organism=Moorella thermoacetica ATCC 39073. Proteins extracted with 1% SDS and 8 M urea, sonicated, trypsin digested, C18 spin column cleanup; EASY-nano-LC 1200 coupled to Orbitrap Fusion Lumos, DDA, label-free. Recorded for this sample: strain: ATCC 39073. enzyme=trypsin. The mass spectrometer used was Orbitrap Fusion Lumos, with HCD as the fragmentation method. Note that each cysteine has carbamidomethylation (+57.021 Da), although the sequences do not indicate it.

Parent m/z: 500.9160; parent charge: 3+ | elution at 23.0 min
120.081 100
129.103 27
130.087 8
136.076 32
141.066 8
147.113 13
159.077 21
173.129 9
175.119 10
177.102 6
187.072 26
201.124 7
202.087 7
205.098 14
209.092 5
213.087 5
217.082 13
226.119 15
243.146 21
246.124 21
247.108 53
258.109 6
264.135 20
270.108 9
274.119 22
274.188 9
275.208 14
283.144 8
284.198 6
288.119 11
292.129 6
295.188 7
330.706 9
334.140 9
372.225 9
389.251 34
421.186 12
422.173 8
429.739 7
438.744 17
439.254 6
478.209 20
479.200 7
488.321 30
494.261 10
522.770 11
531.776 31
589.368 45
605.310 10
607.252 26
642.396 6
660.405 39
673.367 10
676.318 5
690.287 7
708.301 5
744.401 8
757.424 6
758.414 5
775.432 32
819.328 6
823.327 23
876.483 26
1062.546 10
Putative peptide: QYFGETDATVNKK [99%]
Elemental formula: C66H101N17O23 | Error: +0.4 ppm | Bond coverage: 10 of 12 | Precursor neutral mass: 1499.726 Da
Identified fragments: F immonium at 120.081, y5+ at 589.368, y6+ at 660.405, y3+ at 389.251, y7+ at 775.432, Y immonium at 136.076, y10++ at 531.776, y4+ at 488.321, y1-H2O+ at 129.103, b5-H2O+ at 607.252, internal GE at 187.072, y8+ at 876.483, b7-H2O+ at 823.327, b2-H2O+ at 274.119, internal NK at 243.146, internal GE-CO at 159.077, b4-H2O+ at 478.209, a2+ at 264.135, y8++ at 438.744, y2+ at 275.208, internal FG at 205.098, y1+ at 147.113, internal TD at 217.082, b3-H2O+ at 421.186, y10-H2O++ at 522.770, internal GET at 288.119, y10+ at 1062.546, y11++ at 605.310, y9-H2O++ at 494.261, y3-NH3+ at 372.225, y6++ at 330.706, internal TV-CO at 173.129, internal GET-H2O at 270.108, internal FGE at 334.140, y1-NH3+ at 130.087, b3-NH3+ at 422.173, y5++ at 295.188, y8-H2O++ at 429.739, internal TV at 201.124, b2+ at 292.129, y7-H2O+ at 757.424, y6-H2O+ at 642.396, internal FG-CO at 177.102, b6-H2O+ at 708.301